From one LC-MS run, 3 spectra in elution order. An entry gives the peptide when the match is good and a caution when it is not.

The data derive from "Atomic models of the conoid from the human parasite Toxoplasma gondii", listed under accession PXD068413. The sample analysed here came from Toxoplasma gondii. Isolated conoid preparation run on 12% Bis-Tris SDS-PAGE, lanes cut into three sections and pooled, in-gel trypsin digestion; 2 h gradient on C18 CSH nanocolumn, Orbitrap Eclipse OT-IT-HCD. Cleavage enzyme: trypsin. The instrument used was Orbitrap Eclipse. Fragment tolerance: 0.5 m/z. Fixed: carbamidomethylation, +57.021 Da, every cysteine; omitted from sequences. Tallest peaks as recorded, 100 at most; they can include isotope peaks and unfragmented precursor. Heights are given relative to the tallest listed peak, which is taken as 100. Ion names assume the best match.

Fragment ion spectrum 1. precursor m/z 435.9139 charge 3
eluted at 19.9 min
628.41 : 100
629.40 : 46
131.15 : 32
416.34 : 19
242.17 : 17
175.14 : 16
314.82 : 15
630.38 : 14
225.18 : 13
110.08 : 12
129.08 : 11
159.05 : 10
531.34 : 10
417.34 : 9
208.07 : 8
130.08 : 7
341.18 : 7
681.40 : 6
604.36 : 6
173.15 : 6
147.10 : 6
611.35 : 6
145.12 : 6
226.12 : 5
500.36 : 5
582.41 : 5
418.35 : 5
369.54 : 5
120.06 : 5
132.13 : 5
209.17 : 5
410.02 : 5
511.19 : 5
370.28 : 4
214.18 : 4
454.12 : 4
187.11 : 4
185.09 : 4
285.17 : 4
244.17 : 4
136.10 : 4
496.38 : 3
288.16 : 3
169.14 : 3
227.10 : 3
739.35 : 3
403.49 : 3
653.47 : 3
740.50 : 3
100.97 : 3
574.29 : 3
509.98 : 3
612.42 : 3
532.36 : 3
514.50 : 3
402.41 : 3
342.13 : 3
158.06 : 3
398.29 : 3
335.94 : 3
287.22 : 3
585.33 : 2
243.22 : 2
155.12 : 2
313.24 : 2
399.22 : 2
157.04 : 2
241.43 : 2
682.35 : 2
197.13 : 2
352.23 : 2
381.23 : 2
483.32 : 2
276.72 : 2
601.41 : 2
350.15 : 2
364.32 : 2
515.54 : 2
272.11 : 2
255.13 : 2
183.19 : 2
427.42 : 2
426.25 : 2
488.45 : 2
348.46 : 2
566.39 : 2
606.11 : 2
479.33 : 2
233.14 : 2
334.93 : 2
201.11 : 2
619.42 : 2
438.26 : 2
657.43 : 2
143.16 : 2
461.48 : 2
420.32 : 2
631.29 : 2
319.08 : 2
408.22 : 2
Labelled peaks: nothing assigned
Putative peptide: unidentified

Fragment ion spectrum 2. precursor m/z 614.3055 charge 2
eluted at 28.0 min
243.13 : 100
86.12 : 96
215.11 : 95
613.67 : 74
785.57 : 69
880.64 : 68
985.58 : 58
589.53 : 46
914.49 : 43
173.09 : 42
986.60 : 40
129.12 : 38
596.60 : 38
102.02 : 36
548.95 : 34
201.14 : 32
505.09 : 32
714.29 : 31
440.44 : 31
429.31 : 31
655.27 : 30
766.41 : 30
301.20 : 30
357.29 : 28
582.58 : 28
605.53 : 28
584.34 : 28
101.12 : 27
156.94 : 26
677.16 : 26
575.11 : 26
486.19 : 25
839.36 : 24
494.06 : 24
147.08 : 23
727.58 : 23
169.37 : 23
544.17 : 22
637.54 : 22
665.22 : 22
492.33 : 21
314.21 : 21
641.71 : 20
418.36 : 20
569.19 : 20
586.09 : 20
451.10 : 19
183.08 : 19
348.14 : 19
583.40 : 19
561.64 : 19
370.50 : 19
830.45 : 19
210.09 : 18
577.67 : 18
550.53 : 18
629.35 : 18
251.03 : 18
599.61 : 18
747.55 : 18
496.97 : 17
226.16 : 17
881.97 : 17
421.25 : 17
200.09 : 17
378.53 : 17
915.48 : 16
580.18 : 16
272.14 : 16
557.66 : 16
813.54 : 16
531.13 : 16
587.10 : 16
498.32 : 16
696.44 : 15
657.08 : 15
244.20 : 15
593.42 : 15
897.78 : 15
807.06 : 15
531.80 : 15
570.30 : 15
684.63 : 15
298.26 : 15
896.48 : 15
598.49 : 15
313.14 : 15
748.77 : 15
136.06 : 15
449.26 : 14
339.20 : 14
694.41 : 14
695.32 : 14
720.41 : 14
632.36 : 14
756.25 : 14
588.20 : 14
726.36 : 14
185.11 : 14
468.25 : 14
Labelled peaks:
| m/z | ion |
|---|---|
| 243.13 | b2+ |
| 215.11 | a2+ |
| 785.57 | y7+ |
| 985.58 | y9+ |
| 914.49 | y8+ |
| 986.60 | y9+ iso1 |
| 129.12 | y1-H2O+ |
| 714.29 | y6+ |
| 605.53 | prec-H2O++ |
| 147.08 | y1+ |
| 314.21 | b3+ |
| 915.48 | y8+ iso1 |
| 468.25 | y4+ |
Putative peptide: LEAEAMDHALK
How sure: 0.98
Also possible: none found
PTMs: none | Matched intensity: 23% | From protein: Uncharacterized protein (TGME49_244470, S8GFE9)

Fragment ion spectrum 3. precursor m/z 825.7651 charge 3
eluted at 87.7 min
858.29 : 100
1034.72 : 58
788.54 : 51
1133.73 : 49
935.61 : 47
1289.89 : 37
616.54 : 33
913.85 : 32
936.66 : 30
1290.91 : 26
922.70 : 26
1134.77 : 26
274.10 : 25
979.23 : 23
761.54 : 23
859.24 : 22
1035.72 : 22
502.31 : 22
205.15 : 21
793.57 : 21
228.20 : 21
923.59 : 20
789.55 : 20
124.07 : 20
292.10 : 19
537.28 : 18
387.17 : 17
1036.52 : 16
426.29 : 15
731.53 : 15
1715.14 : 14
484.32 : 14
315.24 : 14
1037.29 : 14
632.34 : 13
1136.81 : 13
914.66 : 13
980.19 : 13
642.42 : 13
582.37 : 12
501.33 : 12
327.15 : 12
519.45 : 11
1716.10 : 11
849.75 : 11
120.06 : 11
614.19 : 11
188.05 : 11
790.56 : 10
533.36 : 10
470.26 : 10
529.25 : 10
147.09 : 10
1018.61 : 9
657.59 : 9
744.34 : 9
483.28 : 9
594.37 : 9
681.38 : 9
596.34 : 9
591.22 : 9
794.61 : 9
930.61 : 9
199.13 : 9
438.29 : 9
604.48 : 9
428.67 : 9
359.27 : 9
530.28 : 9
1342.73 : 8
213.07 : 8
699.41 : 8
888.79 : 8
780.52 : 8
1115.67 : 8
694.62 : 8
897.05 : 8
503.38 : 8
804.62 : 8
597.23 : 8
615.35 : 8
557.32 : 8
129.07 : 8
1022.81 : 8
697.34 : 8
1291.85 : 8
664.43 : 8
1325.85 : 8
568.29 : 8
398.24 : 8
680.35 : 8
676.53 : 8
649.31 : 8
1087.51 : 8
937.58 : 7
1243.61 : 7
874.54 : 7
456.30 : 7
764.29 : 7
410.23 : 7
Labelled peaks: nothing assigned
Putative peptide: no reliable match